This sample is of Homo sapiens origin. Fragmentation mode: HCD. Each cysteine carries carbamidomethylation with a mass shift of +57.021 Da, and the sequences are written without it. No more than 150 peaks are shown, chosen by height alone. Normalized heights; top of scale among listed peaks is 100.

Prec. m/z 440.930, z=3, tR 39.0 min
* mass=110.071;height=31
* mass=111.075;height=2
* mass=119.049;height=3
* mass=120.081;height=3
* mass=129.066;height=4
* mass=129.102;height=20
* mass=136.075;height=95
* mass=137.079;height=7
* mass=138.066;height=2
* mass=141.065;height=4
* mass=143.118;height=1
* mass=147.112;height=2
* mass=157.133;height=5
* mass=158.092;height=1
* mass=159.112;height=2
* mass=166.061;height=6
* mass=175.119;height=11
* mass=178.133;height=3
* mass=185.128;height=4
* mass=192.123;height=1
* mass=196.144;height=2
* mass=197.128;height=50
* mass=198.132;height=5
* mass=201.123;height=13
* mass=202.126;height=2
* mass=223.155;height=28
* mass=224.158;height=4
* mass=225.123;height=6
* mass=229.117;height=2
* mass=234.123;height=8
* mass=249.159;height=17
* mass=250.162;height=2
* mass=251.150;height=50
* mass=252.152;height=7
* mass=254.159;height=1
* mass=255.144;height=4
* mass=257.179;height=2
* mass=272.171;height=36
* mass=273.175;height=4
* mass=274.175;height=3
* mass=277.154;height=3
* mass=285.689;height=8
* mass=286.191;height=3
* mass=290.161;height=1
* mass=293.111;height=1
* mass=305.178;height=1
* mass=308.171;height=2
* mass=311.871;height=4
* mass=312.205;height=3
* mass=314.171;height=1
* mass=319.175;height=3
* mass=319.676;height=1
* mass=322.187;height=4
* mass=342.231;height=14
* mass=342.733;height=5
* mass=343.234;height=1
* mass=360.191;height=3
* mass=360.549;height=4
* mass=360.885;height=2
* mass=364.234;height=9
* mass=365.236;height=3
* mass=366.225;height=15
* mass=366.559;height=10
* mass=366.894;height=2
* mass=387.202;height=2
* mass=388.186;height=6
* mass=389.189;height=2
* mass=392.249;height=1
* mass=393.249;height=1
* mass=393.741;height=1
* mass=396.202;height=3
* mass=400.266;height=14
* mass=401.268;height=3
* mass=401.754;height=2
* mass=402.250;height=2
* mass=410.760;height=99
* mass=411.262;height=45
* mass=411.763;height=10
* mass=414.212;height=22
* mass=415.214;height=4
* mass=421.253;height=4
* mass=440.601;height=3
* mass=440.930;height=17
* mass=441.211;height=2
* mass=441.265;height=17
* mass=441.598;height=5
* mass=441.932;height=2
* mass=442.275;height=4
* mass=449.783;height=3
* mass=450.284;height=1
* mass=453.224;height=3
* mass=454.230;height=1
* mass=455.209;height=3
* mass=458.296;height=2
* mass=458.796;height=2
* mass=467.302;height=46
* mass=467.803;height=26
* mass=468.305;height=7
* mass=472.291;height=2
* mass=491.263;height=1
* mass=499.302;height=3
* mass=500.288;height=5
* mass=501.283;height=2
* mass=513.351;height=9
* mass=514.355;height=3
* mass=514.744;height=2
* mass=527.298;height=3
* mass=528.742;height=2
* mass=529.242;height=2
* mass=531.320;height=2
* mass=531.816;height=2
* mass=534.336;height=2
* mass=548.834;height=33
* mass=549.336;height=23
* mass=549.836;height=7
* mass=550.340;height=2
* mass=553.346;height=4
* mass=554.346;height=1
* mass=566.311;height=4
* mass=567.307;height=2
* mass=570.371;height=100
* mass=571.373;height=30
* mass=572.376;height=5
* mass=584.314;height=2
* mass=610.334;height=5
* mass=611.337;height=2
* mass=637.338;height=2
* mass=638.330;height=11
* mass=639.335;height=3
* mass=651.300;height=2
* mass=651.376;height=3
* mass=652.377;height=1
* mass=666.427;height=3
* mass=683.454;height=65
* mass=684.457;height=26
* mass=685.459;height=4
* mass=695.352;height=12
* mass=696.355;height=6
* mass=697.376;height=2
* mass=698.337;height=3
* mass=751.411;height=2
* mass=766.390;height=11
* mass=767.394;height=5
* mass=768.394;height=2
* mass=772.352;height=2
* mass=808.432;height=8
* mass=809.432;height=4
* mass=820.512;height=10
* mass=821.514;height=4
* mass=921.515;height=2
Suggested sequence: [-17.0265]-QLYLHIGLKPR
Reliability: very high, 99%
Share of listed intensity explained: 84%
Bond coverage: 9 of 10
Peak labels: imm. H at 110.07, imm. H 13C at 111.08, imm. Y at 136.08, imm. Y 13C at 137.08, y1-NH3+ at 158.09, y1+ at 175.12, y3-NH3++ at 192.12, a2+ at 197.13, a2+ 13C at 198.13, LH-CO internal at 223.16, LH-CO internal 13C at 224.16, b2+ at 225.12, LY-CO internal at 249.16, LY-CO internal 13C at 250.16, LH internal at 251.15, LH internal 13C at 252.15, y2-H2O+ at 254.16, y2-NH3+ at 255.14, y4++ at 257.18, y2+ at 272.17, y2+ 13C at 273.18, LY internal at 277.15, y5++ at 285.69, y5++ 13C at 286.19, HIG internal at 308.17, y8+++ at 311.87, y8+++ 13C at 312.21, y6++ at 342.23, y6++ 13C at 342.73, y6++ 13C2 at 343.23, a3+ at 360.19, LHI internal at 364.23, LHI internal 13C at 365.24, y9+++ at 366.23, y9+++ 13C at 366.56, y9+++ 13C2 at 366.89, b3+ at 388.19, b3+ 13C at 389.19, b7-NH3++ at 396.20, y3+ at 400.27, y3+ 13C at 401.27, y7-NH3++ at 402.25, y7++ at 410.76, y7++ 13C at 411.26, y7++ 13C2 at 411.76, YLH internal at 414.21, YLH internal 13C at 415.21, LHIG internal at 421.25, prec+++ at 440.93, prec+++ 13C at 441.27, prec+++ 13C2 at 441.60, prec+++ 13C3 at 441.93, y8++ at 467.30, y8++ 13C at 467.80, y8++ 13C2 at 468.31, y4+ at 513.35, y4+ 13C at 514.36, LYLH internal at 527.30, y9++ at 548.83, y9++ 13C at 549.34, y9++ 13C2 at 549.84, y9++ 13C3 at 550.34, y5-NH3+ at 553.35, y5-NH3+ 13C at 554.35, y5+ at 570.37, y5+ 13C at 571.37, y5+ 13C2 at 572.38, a5+ at 610.33, a5+ 13C at 611.34, b5+ at 638.33, b5+ 13C at 639.34, y6-NH3+ at 666.43, y6+ at 683.45, y6+ 13C at 684.46, y6+ 13C2 at 685.46, b6+ at 751.41, b7+ at 808.43, b7+ 13C at 809.43, y7+ at 820.51, y7+ 13C at 821.51, b8+ at 921.52